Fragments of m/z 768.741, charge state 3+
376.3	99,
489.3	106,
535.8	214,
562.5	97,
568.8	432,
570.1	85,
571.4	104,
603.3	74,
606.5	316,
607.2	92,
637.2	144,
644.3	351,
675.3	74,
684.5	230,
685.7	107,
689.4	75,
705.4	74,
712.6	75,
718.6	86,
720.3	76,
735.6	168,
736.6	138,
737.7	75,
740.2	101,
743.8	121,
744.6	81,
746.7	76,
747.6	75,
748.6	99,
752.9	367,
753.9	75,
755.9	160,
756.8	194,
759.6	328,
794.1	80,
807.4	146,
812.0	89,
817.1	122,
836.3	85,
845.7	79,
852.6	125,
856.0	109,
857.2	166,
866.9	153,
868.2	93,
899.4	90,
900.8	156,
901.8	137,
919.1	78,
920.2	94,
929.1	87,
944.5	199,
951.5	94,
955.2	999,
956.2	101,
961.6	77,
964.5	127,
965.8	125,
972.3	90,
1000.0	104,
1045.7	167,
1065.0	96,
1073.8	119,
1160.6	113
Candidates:
1. (tmt)-DIILPTYDVTHSTLEAMR	very high, 99%
Molecular formula: C99[13C]4H167N24[15N]O32S | Theoretical neutral mass: 2303.2034 Da | Bond coverage: 9 of 17 | Taxon: Rattus norvegicus
Ions assigned: 720.3 is y6+; 807.4 is y7+; 944.5 is y8+; 571.4 is b3+; 684.5 is b4+; 1045.7 is b7+; 1160.6 is b8+; 964.5 is b15++; 1000.0 is b16++

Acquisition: In terms of species, the sample is from Rattus norvegicus. Sample details: strain: Han Wistar (RjHan:WI); time: 12 weeks on diet; diet: CDAA and CSAA animals mixed in one TMT plex. Protein digestion was performed with trypsin. The measurements used Orbitrap Fusion Lumos as the mass spectrometer and CID for fragmentation. Fragment masses are of low resolution, good to about 0.5 m/z.